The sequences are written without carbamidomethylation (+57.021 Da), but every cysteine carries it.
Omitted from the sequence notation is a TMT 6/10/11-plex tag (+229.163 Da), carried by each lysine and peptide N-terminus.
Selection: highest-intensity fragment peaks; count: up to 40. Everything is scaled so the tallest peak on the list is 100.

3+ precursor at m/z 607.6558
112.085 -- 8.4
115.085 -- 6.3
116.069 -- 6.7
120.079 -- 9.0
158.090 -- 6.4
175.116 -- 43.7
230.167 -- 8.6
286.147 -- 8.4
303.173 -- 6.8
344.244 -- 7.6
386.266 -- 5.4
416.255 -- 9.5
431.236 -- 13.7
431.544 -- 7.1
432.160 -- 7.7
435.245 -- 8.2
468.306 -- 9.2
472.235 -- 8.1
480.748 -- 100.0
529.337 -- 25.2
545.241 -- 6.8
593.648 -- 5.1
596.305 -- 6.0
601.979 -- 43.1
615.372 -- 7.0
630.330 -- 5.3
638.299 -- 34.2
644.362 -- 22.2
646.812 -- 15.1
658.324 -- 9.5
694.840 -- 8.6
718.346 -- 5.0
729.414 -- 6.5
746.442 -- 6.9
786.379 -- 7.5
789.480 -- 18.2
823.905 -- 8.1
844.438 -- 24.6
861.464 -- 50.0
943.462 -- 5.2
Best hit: RVFNDCRDIIQR [0.99]
Modifications: only the fixed ones | Molecular formula: C74[13C]4H130N25[15N]O22S | Calculated monoisotopic mass: 1819.9678 Da | Precursor mass error: -12.2 ppm | Matched intensity: 84% | Cleavages seen: 8 of 11
Identified fragments:
175.116  y1
303.173  y2
416.255  y3
529.337  y4
644.362  y5
480.748  y7^2+
718.346  y11^2+
386.266  b1
746.442  b4
861.464  b5
431.236  b5^2+
646.812  b8^2+
158.090  y1-17
286.147  y2-17
943.462  y7-17
472.235  y7-17^2+
468.306  b2-17
615.372  b3-17
729.414  b4-17
844.438  b5-17
638.299  b8-17^2+
694.840  b9-17^2+
601.979  precursor-17^3+
432.160  internal DCR
545.241  internal CRDI
112.085  immonium R-17
120.079  immonium F
230.167  tag ion

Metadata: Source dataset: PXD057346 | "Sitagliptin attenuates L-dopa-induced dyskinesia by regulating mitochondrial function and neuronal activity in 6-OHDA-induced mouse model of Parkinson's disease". Sample organism: Mus musculus. Sample details: run type: fraction series; material: striatum; mixed conditions: vehicle + L-dopa and sitagliptin + L-dopa; fraction: fraction 01. enzyme=trypsin. Tandem mass spectra were obtained on Orbitrap Exploris 240 by means of HCD fragmentation.